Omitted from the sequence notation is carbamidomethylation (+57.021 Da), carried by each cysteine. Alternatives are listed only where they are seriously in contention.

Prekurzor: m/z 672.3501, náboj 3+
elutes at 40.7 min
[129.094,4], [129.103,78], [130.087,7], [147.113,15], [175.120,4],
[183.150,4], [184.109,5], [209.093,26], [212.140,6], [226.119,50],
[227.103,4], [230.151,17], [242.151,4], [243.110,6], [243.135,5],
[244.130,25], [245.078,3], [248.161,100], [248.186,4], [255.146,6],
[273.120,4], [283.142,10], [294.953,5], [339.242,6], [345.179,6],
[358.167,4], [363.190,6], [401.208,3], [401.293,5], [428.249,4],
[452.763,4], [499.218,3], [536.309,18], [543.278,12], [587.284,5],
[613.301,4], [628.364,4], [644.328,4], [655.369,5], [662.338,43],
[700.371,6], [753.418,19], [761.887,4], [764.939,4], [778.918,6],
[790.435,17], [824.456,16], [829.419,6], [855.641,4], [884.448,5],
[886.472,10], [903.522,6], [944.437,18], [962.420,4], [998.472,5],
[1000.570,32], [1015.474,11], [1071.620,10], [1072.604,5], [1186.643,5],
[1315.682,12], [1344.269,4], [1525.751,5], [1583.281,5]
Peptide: DKTNGALEDAPLKGLEDTK - 0.99
Elemental formula: C85H143N23O33 | Theoretical neutral mass: 2014.0219 Da | Mass error: +3.3 ppm | Bond coverage: 14 of 18 | Protein match: Filensin (BFSP1, Q12934) | Organism: Homo sapiens | Measured neutral mass: 2014.028 Da
Ion assignments:
y1-H2O 129.103
y1-NH3 130.087
y1 147.113
b2-H2O 226.119
b2-NH3 227.103
y2-H2O 230.151
internal-GAL 242.151
internal-NGA 243.110
internal-LE 243.135
b2 244.130
internal-ED 245.078
y2 248.161
internal-TNG 273.120
internal-PLK 339.242
b3 345.179
y3 363.190
b5-NH3 499.218
y10++ 536.309
b6 587.284
b12++ 613.301
y6-H2O 644.328
y6 662.338
b7 700.371
y15++ 778.918
y7 790.435
b8 829.419
b17++ 884.448
y17++ 886.472
y8 903.522
b9 944.437
y9 1000.570
b10 1015.474
y10 1071.620
y11 1186.643
y12 1315.682

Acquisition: Sample source (organism): Homo sapiens. Enzyme: trypsin. Method used for fragmentation: HCD.